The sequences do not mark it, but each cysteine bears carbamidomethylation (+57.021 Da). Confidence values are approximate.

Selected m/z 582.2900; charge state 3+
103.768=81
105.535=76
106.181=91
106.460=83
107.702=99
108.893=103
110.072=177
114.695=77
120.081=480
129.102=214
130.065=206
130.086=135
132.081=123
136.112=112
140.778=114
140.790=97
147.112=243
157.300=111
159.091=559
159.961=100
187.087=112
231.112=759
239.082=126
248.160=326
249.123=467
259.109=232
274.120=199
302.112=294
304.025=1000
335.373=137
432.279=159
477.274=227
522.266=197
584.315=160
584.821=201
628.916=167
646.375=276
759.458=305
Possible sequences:
- EFDWDVGHLVDALTK	0.99
PTMs: none; Chemical formula: C80H117N19O25; Mass error: +0.8 ppm; Backbone bonds with an ion: 7 of 14; Precursor neutral mass: 1743.848 Da; Residues the ladder does not order: E1-W4, D5-V6, G7-H8, V10-D11, A12-L13
Annotation: 110.072 = immonium H, 120.081 = immonium F, 129.102 = y1-H2O, 130.086 = y1-NH3, 147.112 = y1, 159.091 = immonium W, 248.160 = y2, 249.123 = a2, 259.109 = b2-H2O, 274.120 = int DW-CO, 302.112 = int DW, 432.279 = y4, 477.274 = y9^2, 584.315 = y11^2, 584.821 = y11^2 iso1, 646.375 = y6, 759.458 = y7

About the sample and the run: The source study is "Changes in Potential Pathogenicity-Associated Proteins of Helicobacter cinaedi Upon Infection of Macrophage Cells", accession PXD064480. The material is from Helicobacter cinaedi CCUG 18818 = ATCC BAA-847. Protease: trypsin. Tandem mass spectra were obtained on Q Exactive HF.